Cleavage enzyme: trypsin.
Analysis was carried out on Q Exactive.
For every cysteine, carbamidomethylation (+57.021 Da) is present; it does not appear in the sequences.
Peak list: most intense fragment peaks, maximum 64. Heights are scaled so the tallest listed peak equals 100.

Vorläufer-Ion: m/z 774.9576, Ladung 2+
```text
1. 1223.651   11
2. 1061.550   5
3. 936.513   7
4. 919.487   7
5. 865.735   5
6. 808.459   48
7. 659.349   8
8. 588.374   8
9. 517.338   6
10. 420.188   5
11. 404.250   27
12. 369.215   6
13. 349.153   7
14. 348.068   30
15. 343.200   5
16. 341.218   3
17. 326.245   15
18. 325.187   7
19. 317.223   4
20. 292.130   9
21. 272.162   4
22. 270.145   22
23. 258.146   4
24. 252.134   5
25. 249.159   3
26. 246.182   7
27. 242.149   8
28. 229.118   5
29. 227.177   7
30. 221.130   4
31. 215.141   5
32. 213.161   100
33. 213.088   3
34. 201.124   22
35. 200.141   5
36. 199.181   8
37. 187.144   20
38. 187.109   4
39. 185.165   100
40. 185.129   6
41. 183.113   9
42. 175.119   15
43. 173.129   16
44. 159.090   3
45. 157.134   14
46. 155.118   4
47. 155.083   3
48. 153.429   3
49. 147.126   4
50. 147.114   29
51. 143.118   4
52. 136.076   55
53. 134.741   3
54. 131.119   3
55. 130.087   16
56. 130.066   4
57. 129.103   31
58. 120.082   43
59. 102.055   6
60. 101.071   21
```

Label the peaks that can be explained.
y1 147.114, y2 246.182, y3 317.223, y4 404.250, y5 517.338, y6 588.374, y8 808.459, y9 936.513, b2 213.161, b3 326.245, y1-H2O 129.103, y1-NH3 130.087, y9-NH3 919.487, a2 185.165, internal-AI-CO 157.134, internal-LS-CO 173.129, internal-LS-H2O 183.113, internal-AI 185.129, internal-LL-CO 199.181, internal-LS 201.124, internal-LL 227.177, internal-IQ 242.149, internal-SAV 258.146, internal-AIS 272.162, internal-GYA 292.130, internal-AISA 343.200, internal-QGY 349.153, internal-QGYA 420.188, immonium Q 101.071, immonium Y 136.076

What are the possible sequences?
* VLLSSIQGYAISAVK (firm, 99%)

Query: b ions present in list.
b2 and b3.

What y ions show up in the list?
y1, y2, y3, y4, y5, y6, y8 and y9.

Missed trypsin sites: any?
No.